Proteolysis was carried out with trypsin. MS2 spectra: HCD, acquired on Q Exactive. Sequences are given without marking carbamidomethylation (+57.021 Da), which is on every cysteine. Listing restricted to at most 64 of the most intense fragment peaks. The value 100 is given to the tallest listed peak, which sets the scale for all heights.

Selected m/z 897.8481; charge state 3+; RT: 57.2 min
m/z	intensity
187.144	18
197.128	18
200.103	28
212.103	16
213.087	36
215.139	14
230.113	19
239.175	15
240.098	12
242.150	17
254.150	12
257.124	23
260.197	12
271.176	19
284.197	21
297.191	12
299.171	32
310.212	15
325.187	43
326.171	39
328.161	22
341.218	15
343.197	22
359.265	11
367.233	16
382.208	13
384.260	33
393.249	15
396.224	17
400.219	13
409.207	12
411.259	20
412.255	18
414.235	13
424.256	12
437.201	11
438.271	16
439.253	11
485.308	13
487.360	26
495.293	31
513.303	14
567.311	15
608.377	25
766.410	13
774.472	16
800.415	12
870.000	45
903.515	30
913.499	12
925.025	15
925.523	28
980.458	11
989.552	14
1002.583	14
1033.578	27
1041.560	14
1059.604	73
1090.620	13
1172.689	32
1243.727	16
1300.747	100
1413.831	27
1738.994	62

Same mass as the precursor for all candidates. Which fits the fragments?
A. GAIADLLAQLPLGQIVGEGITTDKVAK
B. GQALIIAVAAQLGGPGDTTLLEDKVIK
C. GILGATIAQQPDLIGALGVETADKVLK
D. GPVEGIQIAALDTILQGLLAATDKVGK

Selected: C, GILGATIAQQPDLIGALGVETADKVLK.

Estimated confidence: 99%
Peak annotations: 187.144 is int TI-CO, 197.128 is int TI-H2O, 200.103 is int AQ, 212.103 is int GAT-H2O, 213.087 is int PD, 215.139 is int TI, 230.113 is int GAT, 242.150 is int LGA, 257.124 is int QQ, 260.197 is y2, 284.197 is b3, 299.171 is int GALG, 326.171 is int PDL, 328.161 is int AQQ, 341.218 is b4, 343.197 is int DKV, 359.265 is y3, 384.260 is a5, 412.255 is b5, 414.235 is int TIAQ, 439.253 is int PDLI, 485.308 is a6, 487.360 is y4, 495.293 is b6-H2O, 513.303 is b6, 567.311 is int PDLIGA, 608.377 is b7-H2O, 774.472 is y7, 870.000 is y17++, 903.515 is y8, 925.025 is y18-H2O++, 925.523 is y18-NH3++, 989.552 is y19-NH3++, 1002.583 is y9, 1033.578 is y20++, 1059.604 is y10, 1172.689 is y11, 1243.727 is y12, 1300.747 is y13, 1413.831 is y14, 1738.994 is y17